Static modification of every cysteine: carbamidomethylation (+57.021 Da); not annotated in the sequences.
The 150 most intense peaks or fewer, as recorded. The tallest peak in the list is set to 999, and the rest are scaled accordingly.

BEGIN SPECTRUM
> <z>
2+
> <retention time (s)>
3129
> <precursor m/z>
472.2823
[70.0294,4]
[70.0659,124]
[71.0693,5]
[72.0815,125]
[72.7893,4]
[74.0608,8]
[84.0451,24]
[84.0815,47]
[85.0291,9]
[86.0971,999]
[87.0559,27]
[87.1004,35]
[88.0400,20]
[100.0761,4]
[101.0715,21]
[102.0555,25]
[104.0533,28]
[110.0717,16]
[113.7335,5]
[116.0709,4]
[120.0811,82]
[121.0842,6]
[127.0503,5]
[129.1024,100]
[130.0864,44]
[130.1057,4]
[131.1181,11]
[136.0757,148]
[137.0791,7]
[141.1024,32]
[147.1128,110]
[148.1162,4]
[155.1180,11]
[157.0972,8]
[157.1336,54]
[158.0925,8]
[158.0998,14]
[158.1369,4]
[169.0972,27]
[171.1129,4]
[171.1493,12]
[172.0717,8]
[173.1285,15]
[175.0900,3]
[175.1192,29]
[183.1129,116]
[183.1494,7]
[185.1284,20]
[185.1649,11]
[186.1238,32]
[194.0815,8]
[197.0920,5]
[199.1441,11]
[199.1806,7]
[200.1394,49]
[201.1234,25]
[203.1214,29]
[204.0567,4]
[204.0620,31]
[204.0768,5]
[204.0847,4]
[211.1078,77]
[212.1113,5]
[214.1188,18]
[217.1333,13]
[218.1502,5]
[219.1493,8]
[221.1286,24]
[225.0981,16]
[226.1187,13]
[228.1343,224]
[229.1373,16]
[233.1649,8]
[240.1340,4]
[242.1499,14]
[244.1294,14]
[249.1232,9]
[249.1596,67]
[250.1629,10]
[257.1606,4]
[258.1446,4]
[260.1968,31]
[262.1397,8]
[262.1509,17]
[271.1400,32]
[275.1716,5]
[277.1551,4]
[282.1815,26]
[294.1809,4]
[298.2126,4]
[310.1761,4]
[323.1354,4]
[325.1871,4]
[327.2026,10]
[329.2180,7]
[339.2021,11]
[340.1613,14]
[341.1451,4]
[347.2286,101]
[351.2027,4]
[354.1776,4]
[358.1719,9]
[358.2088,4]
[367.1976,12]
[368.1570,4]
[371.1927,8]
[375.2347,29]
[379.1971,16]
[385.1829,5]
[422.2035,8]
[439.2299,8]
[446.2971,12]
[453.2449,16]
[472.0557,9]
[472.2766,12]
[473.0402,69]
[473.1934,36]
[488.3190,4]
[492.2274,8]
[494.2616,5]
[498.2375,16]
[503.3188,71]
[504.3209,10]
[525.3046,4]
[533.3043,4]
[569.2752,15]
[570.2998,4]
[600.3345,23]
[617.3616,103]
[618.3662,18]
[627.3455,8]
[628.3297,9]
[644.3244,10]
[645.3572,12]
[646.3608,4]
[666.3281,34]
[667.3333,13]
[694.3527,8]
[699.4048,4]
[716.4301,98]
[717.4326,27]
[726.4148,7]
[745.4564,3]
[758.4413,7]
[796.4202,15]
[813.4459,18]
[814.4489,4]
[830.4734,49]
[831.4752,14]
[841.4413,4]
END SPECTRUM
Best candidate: LNVNGVSLK, probability 0.99
Elemental formula: C41H74N12O13; Monoisotopic mass: 942.5498 Da; Bond coverage: 8 of 8
Interpreted peaks:
- 72.0815: imm(V)
- 84.0815: imm(K-NH3)
- 86.0971: imm(L/I)
- 87.0559: imm(N)
- 87.1004: imm(L/I) iso1
- 129.1024: y1-H2O
- 130.0864: y1-NH3
- 130.1057: y1-H2O iso1
- 147.1128: y1
- 148.1162: y1 iso1
- 157.0972: GV internal
- 172.0717: NG internal
- 173.1285: SL-CO internal
- 183.1129: SL-H2O internal
- 186.1238: NV-CO internal
- 200.1394: a2
- 201.1234: SL internal
- 211.1078: b2-NH3
- 212.1113: b2-NH3 iso1
- 214.1188: NV internal
- 226.1187: GVS-H2O internal
- 228.1343: b2
- 229.1373: b2 iso1
- 244.1294: GVS internal
- 260.1968: y2
- 271.1400: VNG internal
- 310.1761: b3-NH3
- 327.2026: b3
- 329.2180: y3-H2O
- 347.2286: y3
- 358.1719: NGVS internal
- 385.1829: NVNG internal
- 446.2971: y4
- 503.3188: y5
- 504.3209: y5 iso1
- 600.3345: y6-NH3
- 617.3616: y6
- 618.3662: y6 iso1
- 699.4048: y7-NH3
- 716.4301: y7
- 717.4326: y7 iso1
- 813.4459: y8-NH3
- 814.4489: y8-NH3 iso1
- 830.4734: y8
- 831.4752: y8 iso1

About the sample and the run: The proteins were cleaved with trypsin. Analysis was carried out on Q Exactive.